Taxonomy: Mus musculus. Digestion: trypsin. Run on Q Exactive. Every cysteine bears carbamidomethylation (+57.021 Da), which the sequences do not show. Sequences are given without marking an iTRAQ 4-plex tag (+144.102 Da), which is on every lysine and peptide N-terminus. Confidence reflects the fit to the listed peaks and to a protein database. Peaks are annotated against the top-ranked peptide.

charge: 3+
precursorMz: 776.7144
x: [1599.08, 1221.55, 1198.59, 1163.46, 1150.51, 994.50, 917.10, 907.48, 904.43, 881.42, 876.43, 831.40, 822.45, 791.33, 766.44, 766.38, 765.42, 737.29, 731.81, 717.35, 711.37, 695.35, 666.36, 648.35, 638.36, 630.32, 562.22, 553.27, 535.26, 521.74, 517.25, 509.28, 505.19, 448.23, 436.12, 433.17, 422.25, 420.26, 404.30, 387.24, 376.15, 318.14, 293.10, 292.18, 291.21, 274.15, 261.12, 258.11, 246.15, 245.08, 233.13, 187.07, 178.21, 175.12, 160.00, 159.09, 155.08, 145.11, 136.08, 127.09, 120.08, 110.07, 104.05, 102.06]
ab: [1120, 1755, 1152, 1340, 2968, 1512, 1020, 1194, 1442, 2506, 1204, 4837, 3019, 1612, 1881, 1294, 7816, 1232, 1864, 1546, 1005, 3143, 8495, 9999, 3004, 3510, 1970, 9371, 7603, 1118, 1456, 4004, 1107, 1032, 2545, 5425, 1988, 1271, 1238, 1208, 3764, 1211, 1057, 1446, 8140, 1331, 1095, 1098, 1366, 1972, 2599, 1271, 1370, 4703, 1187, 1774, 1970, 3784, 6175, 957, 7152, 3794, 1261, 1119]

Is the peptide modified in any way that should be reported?
None.

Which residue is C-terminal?
Lysine, K.

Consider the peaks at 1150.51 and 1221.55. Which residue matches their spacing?
Gap 71.04: alanine (A), residue mass 71.04.

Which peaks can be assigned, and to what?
{"102.06": "immonium E", "104.05": "immonium M", "120.08": "immonium F", "145.11": "whole tag", "246.15": "a1", "258.11": "AGE internal", "274.15": "b1", "291.21": "y1", "387.24": "b2", "422.25": "y2", "509.28": "y3", "630.32": "b5", "695.35": "y5", "717.35": "b6", "766.38": "y6", "831.40": "b7", "881.42": "y7", "994.50": "y8", "1150.51": "b10", "1221.55": "b11"}

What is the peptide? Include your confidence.
ELGGESNFGDALLDAGESMK [0.99]